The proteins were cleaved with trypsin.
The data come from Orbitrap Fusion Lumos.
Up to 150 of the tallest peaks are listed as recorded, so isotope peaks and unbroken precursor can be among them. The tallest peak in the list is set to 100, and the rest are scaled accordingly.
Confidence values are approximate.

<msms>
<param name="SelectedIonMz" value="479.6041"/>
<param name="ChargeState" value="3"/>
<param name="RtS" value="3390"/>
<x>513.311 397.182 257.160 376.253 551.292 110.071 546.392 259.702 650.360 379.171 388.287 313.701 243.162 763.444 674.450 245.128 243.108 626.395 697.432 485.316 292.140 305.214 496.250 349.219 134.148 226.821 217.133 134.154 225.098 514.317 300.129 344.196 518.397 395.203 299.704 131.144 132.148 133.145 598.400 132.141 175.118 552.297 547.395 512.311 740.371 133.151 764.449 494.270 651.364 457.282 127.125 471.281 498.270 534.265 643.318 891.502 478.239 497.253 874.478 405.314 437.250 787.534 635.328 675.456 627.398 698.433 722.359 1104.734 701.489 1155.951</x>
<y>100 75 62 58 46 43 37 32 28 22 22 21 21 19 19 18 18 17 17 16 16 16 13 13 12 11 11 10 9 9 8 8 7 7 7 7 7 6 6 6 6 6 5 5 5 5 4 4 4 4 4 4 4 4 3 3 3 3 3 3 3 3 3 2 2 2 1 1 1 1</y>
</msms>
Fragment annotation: y2 = 243.108, y3 = 300.129, y4 = 397.182, y5 = 496.250, y6 = 643.318, y7 = 740.371, b1 = 376.253, b2 = 513.311, b2^2 = 257.160, b3 = 626.395, b3^2 = 313.701, b4 = 697.432, b4^2 = 349.219, b6^2 = 471.281, y2-H2O = 225.098, y4-H2O = 379.171, y7-H2O = 722.359, a2 = 485.316, a3 = 598.400, internal PF-CO = 217.133, internal PF = 245.128, internal PGH = 292.140, internal PFV = 344.196, internal PFVPG = 498.270, internal PFVPGH = 635.328, imm H = 110.071, whole tag = 305.214, reporter ion = 127.125, reporter ion = 131.144, reporter ion = 132.141, reporter ion = 132.148, reporter ion = 133.145, reporter ion = 133.151, reporter ion = 134.148, reporter ion = 134.154, y5 isotope = 497.253, b2 isotope = 514.317, b3 isotope = 627.398, b4 isotope = 698.433
Best match: (+304.21)-AHLAPFVPGHS (0.99)
Modifications: a TMTpro tag on the N-terminus | Elemental formula: C61[13C]7H102N16[15N]2O16 | Explained intensity: 67% | Bonds covered: 9 of 10 | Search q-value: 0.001